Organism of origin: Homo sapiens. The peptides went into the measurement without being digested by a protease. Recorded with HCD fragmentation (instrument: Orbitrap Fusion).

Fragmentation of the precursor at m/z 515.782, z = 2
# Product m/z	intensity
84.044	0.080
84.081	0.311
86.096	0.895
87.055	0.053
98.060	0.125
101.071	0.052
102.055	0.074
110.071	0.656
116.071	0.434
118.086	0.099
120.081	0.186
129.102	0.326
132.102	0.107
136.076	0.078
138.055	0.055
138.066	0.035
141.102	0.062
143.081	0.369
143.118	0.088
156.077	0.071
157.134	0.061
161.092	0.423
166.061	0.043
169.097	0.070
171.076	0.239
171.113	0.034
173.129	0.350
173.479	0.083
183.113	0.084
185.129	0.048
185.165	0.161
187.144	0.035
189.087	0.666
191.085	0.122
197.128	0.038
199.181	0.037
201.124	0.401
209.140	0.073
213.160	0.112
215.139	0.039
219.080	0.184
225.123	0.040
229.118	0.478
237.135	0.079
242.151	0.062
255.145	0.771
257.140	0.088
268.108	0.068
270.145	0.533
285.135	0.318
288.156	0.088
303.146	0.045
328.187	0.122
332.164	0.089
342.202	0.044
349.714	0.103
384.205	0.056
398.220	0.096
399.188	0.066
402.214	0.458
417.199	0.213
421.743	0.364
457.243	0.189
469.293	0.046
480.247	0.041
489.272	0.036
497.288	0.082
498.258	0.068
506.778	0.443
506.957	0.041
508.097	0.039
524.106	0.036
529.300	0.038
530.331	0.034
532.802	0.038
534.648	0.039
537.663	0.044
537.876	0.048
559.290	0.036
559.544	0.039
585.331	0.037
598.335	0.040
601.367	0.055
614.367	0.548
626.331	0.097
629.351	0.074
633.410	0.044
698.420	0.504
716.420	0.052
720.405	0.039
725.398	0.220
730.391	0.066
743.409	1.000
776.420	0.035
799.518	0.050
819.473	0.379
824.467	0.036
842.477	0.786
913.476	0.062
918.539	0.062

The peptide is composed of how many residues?
The peptide has 9 residues.

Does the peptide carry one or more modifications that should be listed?
No, none to report.

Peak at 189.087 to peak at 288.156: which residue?
The distance between the peaks is 99.069, which fits the residue mass of valine (V), 99.068.

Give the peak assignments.
y6: 743.41
L/I immonium: 86.10
y7: 842.48
y2: 255.15
b2: 189.09
H immonium: 110.07
y5: 614.37
b3-H2O: 270.15
internal VE: 229.12
y3: 402.21
precursor-H2O^2: 506.78
a2: 161.09
internal TV: 201.12
y7^2: 421.74
internal TV-CO: 173.13
internal FH: 285.14
b2-H2O: 171.08
y6-H2O: 725.40
b4: 417.20
b8^2: 457.24
F immonium: 120.08
internal VI-CO: 185.17
internal VEV: 328.19
internal VI: 213.16
y1: 118.09
internal IFH: 398.22
b3: 288.16
internal FH-CO: 257.14
internal TV-H2O: 183.11
y4-H2O: 497.29
E-H2O immonium: 84.04
y2-H2O: 237.14
E immonium: 102.06
b6: 629.35
b5-H2O: 498.26
b4-H2O: 399.19
b8: 913.48
y3-H2O: 384.21
internal EVI: 342.20
y7-H2O: 824.47
internal EVIF: 489.27
b7: 776.42

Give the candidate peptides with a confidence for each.
1. STVEVIFHV, probability 0.99
Probable second peptide in the scan: SMIPALREL (2+), giving y1 132.10, b2 219.08, b3 332.16, y4 530.33, y5 601.37, y6 698.42